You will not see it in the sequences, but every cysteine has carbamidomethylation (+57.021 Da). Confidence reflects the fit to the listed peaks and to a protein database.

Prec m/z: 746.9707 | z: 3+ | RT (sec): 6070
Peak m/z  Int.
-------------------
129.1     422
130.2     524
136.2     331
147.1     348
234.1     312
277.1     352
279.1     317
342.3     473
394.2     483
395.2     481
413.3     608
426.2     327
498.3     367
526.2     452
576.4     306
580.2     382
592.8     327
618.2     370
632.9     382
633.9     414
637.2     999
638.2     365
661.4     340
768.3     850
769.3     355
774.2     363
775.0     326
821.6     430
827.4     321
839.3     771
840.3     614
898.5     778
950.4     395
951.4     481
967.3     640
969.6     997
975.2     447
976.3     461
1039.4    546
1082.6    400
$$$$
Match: FEMCEDYPSIQAMGWCSK (high, 99%)
Formula: C96H139N23O31S4 | Calculated monoisotopic mass: 2237.8890 Da | Precursor error: +0.6 ppm | Share of listed intensity explained: 37% | Bond coverage: 10 of 17 | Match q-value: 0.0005 | Observed mass: 2237.890 Da
Matched peaks:
129.1,y(1)-H2O
136.2,Y immonium
147.1,y(1)
234.1,y(2)
277.1,b(2)
394.2,y(3)
580.2,y(4)
632.9,y(11) 2+
637.2,y(5)
638.2,y(5) isotope
768.3,y(6)
769.3,y(6) isotope
839.3,y(7)
967.3,y(8)

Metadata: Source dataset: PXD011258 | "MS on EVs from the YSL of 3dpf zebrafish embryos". Material from Danio rerio was analysed. Sample conditions: material: extracellular vesicles. Digestion: trypsin. Which instrument and fragmentation? LTQ Orbitrap and HCD. Fragment masses are of low resolution, good to about 0.5 m/z.